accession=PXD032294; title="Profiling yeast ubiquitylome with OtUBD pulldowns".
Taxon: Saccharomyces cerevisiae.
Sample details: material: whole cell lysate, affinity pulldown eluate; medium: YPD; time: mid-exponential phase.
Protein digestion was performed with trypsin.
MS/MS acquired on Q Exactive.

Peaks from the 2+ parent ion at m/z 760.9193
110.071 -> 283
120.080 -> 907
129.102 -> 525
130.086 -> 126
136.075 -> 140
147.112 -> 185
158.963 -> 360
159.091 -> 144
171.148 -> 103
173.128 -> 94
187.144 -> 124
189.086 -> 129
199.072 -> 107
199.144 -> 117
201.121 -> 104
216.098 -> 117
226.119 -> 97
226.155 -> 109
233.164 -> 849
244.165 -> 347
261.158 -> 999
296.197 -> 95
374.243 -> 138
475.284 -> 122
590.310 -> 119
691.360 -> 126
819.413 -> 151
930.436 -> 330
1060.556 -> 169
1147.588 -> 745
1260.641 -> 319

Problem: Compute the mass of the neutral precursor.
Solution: 1519.824 Da = 2 × (m/z − 1.00728).

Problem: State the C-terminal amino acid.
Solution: K, lysine.

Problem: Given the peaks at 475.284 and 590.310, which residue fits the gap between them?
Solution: It works out to 115.026, which fits aspartate (D) (residue mass 115.027).

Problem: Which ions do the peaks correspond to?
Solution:
- Imm-F, 120.080
- y1-H2O, 129.102
- y1-NH3, 130.086
- y1, 147.112
- internal-LS-CO, 173.128
- internal-LS, 201.121
- a2, 233.164
- b2, 261.158
- b3, 374.243
- y4, 475.284
- y5, 590.310
- y6, 691.360
- y7, 819.413
- y8-NH3, 930.436
- y9, 1060.556
- b10, 1147.588

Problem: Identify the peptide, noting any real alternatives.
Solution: LFLSLQQTDTLNK
Reliability: 98%
Next best: none in contention

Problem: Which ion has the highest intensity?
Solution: The identity of the m/z 261.158 peak is b2: the first 2 residues (LF), charge 1+.

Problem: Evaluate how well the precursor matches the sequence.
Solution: Compared with the calculated m/z (760.9196), the error amounts to -0.4 ppm.

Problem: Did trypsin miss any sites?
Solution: None.